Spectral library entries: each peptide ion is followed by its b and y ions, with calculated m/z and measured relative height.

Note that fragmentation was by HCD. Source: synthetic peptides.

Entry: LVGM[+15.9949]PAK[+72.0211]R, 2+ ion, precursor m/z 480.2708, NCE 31
175.119 ... 87 [y1]
213.160 ... 275 [b2]
270.181 ... 264 [b3]
272.166 ... 147 [y4^2]
345.684 ... 38 [y5^2]
374.195 ... 37 [y6^2]
375.235 ... 22 [y2]
417.217 ... 85 [b4]
446.272 ... 22 [y3]
543.325 ... 999 [y4]
690.360 ... 46 [y5]
747.382 ... 815 [y6]
785.423 ... 2 [b7]
846.450 ... 105 [y7]

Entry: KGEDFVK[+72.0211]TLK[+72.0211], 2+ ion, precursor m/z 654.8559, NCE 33
186.124 ... 12 [b2]
219.134 ... 999 [y1]
315.166 ... 38 [b3]
332.218 ... 400 [y2]
430.193 ... 80 [b4]
433.266 ... 95 [y3]
438.727 ... 38 [b7^2]
489.251 ... 55 [b8^2]
545.793 ... 7 [b9^2]
562.298 ... 15 [y8^2]
577.262 ... 86 [b5]
633.382 ... 47 [y4]
676.330 ... 276 [b6]
876.446 ... 220 [b7]
977.494 ... 261 [b8]
1090.578 ... 221 [b9]

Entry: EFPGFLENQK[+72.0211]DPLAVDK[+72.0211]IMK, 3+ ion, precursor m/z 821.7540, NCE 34
147.113 ... 862 [y1]
277.118 ... 183 [b2]
278.153 ... 180 [y2]
391.237 ... 117 [y3]
543.815 ... 162 [y9^2]
591.353 ... 173 [y4]
706.380 ... 359 [y5]
805.449 ... 430 [y6]
876.486 ... 999 [y7]
1086.623 ... 980 [y9]
1201.650 ... 387 [y10]
1262.605 ... 160 [b10]
1401.766 ... 284 [y11]

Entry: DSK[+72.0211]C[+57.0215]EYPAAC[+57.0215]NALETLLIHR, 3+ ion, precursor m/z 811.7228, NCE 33
175.119 ... 999 [y1]
203.066 ... 55 [b2]
312.178 ... 865 [y2]
403.182 ... 527 [b3]
425.262 ... 756 [y3]
538.346 ... 350 [y4]
651.430 ... 171 [y5]
752.478 ... 549 [y6]
881.520 ... 706 [y7]
994.604 ... 538 [y8]
1065.641 ... 243 [y9]
1179.684 ... 249 [y10]

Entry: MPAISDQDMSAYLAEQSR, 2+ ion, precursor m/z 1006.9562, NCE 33
175.119 ... 917 [y1]
229.101 ... 290 [b2]
262.151 ... 397 [y2]
300.138 ... 999 [b3]
390.210 ... 175 [y3]
519.252 ... 182 [y4]
590.289 ... 209 [y5]
703.373 ... 188 [y6]
937.474 ... 293 [y8]
1024.506 ... 302 [y9]
1155.546 ... 465 [y10]
1270.573 ... 393 [y11]
1398.632 ... 497 [y12]
1513.659 ... 335 [y13]
1600.691 ... 671 [y14]

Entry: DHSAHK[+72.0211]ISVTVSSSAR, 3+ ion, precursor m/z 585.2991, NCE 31
175.119 ... 999 [y1]
246.156 ... 153 [y2]
253.093 ... 303 [b2]
333.188 ... 31 [y3]
374.672 ... 593 [b6^2]
411.162 ... 19 [b4]
420.220 ... 289 [y4]
431.214 ... 451 [b7^2]
474.730 ... 135 [b8^2]
507.252 ... 899 [y5]
524.265 ... 73 [b9^2]
548.221 ... 194 [b5]
574.788 ... 254 [b10^2]
606.321 ... 444 [y6]
672.367 ... 108 [y12^2]
707.368 ... 962 [y7]
711.355 ... 140 [b13^2]
748.337 ... 211 [b6]
806.437 ... 259 [y8]
861.421 ... 161 [b7]
893.469 ... 483 [y9]
948.453 ... 50 [b8]
1006.553 ... 120 [y10]
1047.522 ... 51 [b9]
1148.569 ... 41 [b10]

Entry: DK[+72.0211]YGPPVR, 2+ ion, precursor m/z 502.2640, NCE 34
175.119 ... 183 [y1]
234.650 ... 18 [y4^2]
274.187 ... 13 [y2]
316.150 ... 316 [b2]
371.240 ... 40 [y3]
444.751 ... 5 [y7^2]
468.293 ... 241 [y4]
479.214 ... 59 [b3]
525.314 ... 680 [y5]
536.235 ... 15 [b4]
688.378 ... 999 [y6]

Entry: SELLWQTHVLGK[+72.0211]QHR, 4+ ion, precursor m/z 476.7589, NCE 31
156.593 ... 81 [y2^2]
175.119 ... 609 [y1]
217.082 ... 999 [b2]
233.130 ... 6 [y5^3]
330.166 ... 251 [b3]
349.191 ... 3 [y5^2]
349.533 ... 35 [y8^3]
440.236 ... 118 [y3]
443.250 ... 39 [b4]
487.928 ... 228 [y11^3]
488.933 ... 98 [b12^3]
523.796 ... 170 [y8^2]
563.318 ... 82 [y13^3]
574.320 ... 320 [y9^2]
638.349 ... 290 [y10^2]
640.353 ... 91 [y4]
697.374 ... 233 [y5]
731.389 ... 836 [y11^2]
732.896 ... 11 [b12^2]
787.931 ... 279 [y12^2]
810.458 ... 248 [y6]
865.455 ... 6 [b14^2]
909.526 ... 241 [y7]
1046.585 ... 21 [y8]
1147.633 ... 90 [y9]

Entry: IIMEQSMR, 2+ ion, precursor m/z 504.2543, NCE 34
175.119 ... 73 [y1]
227.175 ... 124 [b2]
306.159 ... 17 [y2]
358.216 ... 4 [b3]
391.170 ... 8 [y6^2]
393.191 ... 45 [y3]
521.250 ... 155 [y4]
650.293 ... 231 [y5]
781.333 ... 999 [y6]
894.417 ... 189 [y7]

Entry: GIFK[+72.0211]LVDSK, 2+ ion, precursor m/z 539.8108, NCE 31
147.113 ... 321 [y1]
171.113 ... 440 [b2]
234.145 ... 999 [y2]
318.181 ... 136 [b3]
349.172 ... 612 [y3]
381.224 ... 53 [y6^2]
423.242 ... 12 [b7^2]
448.240 ... 394 [y4]
454.758 ... 392 [y7^2]
511.300 ... 16 [y8^2]
518.297 ... 72 [b4]
561.324 ... 792 [y5]
631.381 ... 34 [b5]
730.450 ... 37 [b6]
761.440 ... 460 [y6]
908.509 ... 795 [y7]
932.509 ... 10 [b8]

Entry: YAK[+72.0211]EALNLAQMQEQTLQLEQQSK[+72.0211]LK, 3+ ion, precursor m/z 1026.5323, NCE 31
147.113 ... 801 [y1]
235.108 ... 212 [b2]
260.197 ... 492 [y2]
402.235 ... 68 [y6^2]
435.224 ... 326 [b3]
460.313 ... 338 [y3]
488.261 ... 274 [b8^2]
523.298 ... 150 [y8^2]
523.779 ... 211 [b9^2]
547.345 ... 426 [y4]
564.266 ... 999 [b4]
587.809 ... 128 [b10^2]
635.304 ... 274 [b5]
675.404 ... 572 [y5]
748.388 ... 679 [b6]
781.880 ... 234 [b13^2]
803.462 ... 648 [y6]
862.430 ... 235 [b7]
886.973 ... 111 [y14^2]
896.433 ... 124 [b15^2]
932.505 ... 733 [y7]
952.975 ... 83 [b16^2]
975.515 ... 404 [b8]
1017.004 ... 206 [b17^2]
1045.589 ... 504 [y8]
1046.552 ... 342 [b9]
1052.041 ... 57 [y17^2]
1165.605 ... 64 [y19^2]
1173.647 ... 640 [y9]
1305.651 ... 91 [b11]
1309.642 ... 191 [b22^2]
1387.779 ... 562 [y11]
1433.709 ... 49 [b12]
1515.838 ... 196 [y12]
1562.752 ... 75 [b13]
1644.880 ... 153 [y13]
1772.939 ... 25 [y14]